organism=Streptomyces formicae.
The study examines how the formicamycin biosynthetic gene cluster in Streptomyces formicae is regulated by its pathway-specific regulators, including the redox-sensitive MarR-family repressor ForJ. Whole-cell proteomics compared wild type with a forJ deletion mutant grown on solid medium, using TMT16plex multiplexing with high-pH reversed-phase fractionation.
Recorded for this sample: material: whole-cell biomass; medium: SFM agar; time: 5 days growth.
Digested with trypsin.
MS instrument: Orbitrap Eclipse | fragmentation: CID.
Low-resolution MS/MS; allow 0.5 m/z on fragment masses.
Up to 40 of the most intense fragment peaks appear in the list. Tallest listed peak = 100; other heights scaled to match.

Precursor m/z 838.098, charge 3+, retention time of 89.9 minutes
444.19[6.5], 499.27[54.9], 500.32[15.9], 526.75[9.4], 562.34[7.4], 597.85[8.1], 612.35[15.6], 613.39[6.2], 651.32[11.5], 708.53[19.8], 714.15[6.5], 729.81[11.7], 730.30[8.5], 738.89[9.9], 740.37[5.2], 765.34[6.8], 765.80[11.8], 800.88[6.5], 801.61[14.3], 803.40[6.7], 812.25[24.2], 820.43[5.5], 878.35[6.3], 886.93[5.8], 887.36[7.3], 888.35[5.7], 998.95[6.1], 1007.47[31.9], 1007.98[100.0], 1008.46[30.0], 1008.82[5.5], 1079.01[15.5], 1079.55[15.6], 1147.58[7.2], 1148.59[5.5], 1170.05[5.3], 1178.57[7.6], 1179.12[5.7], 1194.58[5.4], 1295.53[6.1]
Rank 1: [+304.2071]-VGMDFEEFQAAAATQIPVQR
ID confidence: tentative, 60%
Runners-up: anything else (tentative, 40%)
Precursor neutral mass: 2511.272 Da
Ions assigned:
y4	499.27
y5	612.35
y6	740.37
b10^2	729.81
b12^2	800.88
b14^2	886.93
b16^2	1007.98
y14^2 or b11^2	765.80
y4 M+1	500.32
y5 M+1	613.39